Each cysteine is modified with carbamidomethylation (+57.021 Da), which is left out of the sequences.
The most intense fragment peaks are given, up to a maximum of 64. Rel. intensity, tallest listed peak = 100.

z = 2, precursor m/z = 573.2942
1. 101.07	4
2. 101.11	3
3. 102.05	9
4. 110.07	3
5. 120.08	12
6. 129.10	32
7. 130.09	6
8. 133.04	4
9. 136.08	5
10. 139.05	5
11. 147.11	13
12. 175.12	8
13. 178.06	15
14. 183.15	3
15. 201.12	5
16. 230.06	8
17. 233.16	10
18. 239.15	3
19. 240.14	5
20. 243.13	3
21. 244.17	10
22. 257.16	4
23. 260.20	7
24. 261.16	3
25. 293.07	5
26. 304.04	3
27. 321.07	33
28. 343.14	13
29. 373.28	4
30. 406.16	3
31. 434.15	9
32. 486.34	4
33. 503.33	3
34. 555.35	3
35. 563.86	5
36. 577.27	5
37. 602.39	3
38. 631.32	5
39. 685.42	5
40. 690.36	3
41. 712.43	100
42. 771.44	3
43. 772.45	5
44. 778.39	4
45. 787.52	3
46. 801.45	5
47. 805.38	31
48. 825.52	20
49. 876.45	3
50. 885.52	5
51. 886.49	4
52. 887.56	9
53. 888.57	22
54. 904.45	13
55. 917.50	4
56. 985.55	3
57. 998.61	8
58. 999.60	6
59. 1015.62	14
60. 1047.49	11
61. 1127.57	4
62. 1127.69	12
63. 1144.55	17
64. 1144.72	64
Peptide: CCIPEVVLR
Reliability: high
Modified residues: only the fixed ones
Calculated mass: 1144.5733 Da
Mass error: +0.5 ppm
Share of listed intensity explained: 30%
Cleavages seen: 5 of 8
Observed mass: 1144.574 Da
Annotation:
  102.05 E immonium
  133.04 a1
  175.12 y1
  293.07 a2
  321.07 b2
  406.16 a3
  434.15 b3
  486.34 y4
  712.43 y6
  825.52 y7
  985.55 y8

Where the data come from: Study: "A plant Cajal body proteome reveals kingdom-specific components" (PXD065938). organism=Nicotiana benthamiana. Experimental condition: material: leaf nuclear fractions and isolated Cajal bodies; extract: fluorescence-activated sorted nuclei and particles, crosslink reversed; method: label-free, Orbitrap Exploris 480, top20 HCD; pooled peak list. enzyme=trypsin. Charge deconvolution was applied to those fragments whose charge was readable.